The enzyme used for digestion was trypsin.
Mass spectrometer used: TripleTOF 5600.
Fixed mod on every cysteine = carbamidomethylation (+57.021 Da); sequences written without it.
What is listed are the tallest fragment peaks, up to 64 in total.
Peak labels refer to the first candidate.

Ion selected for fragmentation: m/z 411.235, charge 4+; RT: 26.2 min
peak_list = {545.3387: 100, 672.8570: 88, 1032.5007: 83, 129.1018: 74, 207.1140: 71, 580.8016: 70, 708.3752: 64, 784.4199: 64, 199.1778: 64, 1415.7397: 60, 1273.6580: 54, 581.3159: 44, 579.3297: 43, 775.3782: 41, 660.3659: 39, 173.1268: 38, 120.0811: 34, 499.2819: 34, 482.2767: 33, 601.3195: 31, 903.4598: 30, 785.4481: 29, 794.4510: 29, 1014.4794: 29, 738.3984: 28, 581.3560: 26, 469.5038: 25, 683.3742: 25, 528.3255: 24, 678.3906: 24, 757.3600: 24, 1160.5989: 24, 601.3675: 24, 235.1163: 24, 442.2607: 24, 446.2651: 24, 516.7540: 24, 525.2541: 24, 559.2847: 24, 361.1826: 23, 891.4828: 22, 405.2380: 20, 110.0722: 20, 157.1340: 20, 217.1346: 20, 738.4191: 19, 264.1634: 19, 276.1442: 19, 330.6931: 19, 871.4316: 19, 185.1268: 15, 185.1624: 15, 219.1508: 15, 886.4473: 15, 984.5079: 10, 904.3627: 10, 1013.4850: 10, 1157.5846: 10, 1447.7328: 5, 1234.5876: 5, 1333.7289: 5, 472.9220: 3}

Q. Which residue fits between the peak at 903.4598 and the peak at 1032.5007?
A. The spacing comes out at 129.0409. That corresponds to glutamate (E), residue mass 129.0426.

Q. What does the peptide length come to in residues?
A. 14 amino acid residues.

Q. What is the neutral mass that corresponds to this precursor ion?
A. 1640.911 Da, where the mass equals 4 times (m/z − 1.00728).

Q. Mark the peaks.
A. y4 = 545.3387, y5 = 660.3659, y5(2+) = 330.6931, y7 = 903.4598, y8 = 1032.5007, y8(2+) = 516.7540, y9 = 1160.5989, y9(2+) = 580.8016, y10 = 1273.6580, y11(2+) = 672.8570, y12 = 1415.7397, y12(2+) = 708.3752, b13(3+) = 499.2819, y1-H2O = 129.1018, y4-H2O(2+) = 264.1634, y8-H2O = 1014.4794, a2 = 199.1778

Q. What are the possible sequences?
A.
- LIAALKEQDDELRK (99%)

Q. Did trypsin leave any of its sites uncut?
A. 2, namely after K6 and R13.

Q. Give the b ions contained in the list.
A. b13.

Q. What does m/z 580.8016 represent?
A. m/z 580.8016 is due to y9(2+), that is, the last 9 residues (KEQDDELRK), charge 2+.

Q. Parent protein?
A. Plakophilin 3a (A0A8C1PQ02), residues 481 to 494 (other genes whose proteins hold it: 10).